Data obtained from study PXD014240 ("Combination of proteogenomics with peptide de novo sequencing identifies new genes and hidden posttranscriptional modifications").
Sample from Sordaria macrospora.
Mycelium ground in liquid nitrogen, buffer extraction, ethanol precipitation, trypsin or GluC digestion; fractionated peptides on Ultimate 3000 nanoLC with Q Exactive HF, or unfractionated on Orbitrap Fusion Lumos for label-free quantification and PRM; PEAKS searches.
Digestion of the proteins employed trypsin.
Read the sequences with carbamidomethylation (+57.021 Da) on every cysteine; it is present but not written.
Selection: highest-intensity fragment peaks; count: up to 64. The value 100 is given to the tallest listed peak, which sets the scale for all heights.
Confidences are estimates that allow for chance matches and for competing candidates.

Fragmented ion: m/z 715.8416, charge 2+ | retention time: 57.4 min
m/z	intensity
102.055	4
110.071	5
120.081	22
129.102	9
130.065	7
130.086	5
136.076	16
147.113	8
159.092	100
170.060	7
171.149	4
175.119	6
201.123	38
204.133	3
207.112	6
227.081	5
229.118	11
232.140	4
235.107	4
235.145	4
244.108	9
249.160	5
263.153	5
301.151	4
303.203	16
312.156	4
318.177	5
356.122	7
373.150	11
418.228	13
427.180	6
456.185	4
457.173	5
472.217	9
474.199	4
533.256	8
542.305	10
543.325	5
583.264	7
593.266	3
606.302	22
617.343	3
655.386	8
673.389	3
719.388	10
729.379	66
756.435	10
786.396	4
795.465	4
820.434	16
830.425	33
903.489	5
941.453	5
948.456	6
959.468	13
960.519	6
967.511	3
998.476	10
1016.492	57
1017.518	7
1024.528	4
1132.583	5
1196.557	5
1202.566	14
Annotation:
mz,ion
147.11,y1 +K
303.20,y3 +GV
418.23,y4 +D
533.26,y5 +D
729.38,y7 +PV
830.43,y8 +T
959.47,y9 +E
1016.49,y10 +G
1202.57,y11 +W
229.12,b2 +DI
472.22,b4 +WG
129.10,y1-H2O
130.09,y1-NH3
941.45,y9-H2O
998.48,y10-H2O
201.12,a2
244.11,internal WG
312.16,internal PVD
373.15,internal WGE
427.18,internal PVDD
474.20,internal WGET
102.06,E immonium
159.09,W immonium
Interpretation: DIWGETPVDDGVK [almost certain]
PTMs: none; Monoisotopic mass: 1429.6725 Da; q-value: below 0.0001; From protein: Uncharacterized protein (SMACR_04238, A0A8S8ZR18); Residues: 185-197; Protein's organism: Sordaria macrospora; Neutral mass: 1429.669 Da; Stretches of unproven order: D1-I2, P7-V8, G11-V12